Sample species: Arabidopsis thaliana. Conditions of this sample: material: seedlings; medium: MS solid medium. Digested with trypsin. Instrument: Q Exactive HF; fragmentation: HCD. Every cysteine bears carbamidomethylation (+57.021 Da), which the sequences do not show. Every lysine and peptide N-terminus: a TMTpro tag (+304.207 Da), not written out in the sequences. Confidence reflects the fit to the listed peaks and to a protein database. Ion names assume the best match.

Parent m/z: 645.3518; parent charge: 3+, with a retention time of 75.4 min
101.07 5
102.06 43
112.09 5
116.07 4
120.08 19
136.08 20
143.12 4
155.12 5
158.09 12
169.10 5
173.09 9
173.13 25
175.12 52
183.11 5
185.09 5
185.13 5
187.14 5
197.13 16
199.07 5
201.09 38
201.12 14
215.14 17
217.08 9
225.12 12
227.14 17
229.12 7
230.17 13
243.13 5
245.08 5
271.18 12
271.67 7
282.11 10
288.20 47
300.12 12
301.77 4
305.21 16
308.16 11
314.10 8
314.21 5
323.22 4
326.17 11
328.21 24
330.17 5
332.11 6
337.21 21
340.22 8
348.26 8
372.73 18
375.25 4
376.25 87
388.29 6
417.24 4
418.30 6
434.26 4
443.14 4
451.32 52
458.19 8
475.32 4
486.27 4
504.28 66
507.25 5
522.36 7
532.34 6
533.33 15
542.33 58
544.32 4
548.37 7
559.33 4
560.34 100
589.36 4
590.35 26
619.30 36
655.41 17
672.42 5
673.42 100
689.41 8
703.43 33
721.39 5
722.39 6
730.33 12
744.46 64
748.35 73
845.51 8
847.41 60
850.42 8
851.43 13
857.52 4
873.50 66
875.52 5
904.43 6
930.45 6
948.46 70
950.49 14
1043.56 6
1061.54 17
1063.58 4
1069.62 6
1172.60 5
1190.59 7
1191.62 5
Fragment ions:
175.12,y(1) +R
288.20,y(2) +L
417.24,y(3) +E
504.28,y(4) +S
619.30,y(5) +D
748.35,y(6) +E
847.41,y(7) +V
948.46,y(8) +T
1061.54,y(9) +L
1190.59,y(10) +E
376.25,b(1) +A
560.34,b(3) +PS
673.42,b(4) +L
744.46,b(5) +A
873.50,b(6) +E
158.09,y(1)-NH3
271.18,y(2)-NH3
486.27,y(4)-H2O
730.33,y(6)-H2O
930.45,y(8)-H2O
542.33,b(3)-H2O
655.41,b(4)-H2O
1069.62,b(8)-H2O
348.26,a(1)
532.34,a(3)
845.51,a(6)
173.09,internal AE-CO
173.13,internal SL-CO
183.11,internal SL-H2O
185.09,internal PS
185.13,internal LA
187.14,internal LT-CO
197.13,internal LT-H2O
199.07,internal SE-H2O
201.09,internal AE
201.12,internal SL
215.14,internal LT
217.08,internal SE
225.12,internal EL-H2O
229.12,internal VE
243.13,internal EL
245.08,internal ED
314.10,internal EDS-H2O
330.17,internal TVE
332.11,internal EDS
102.06,immonium E
112.09,immonium R-NH3
305.21,tag ion
Call: APSLAELTVEDSELR
Probability: 99%
Modified residues: only the fixed ones; Molecular formula: C77[13C]7H141N19[15N]2O30; Theoretical neutral mass: 1933.0329 Da; Error: +0.4 ppm; Share of listed intensity explained: 71%; Backbone bonds with an ion: 13 of 14; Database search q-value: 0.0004; Observed mass: 1933.034 Da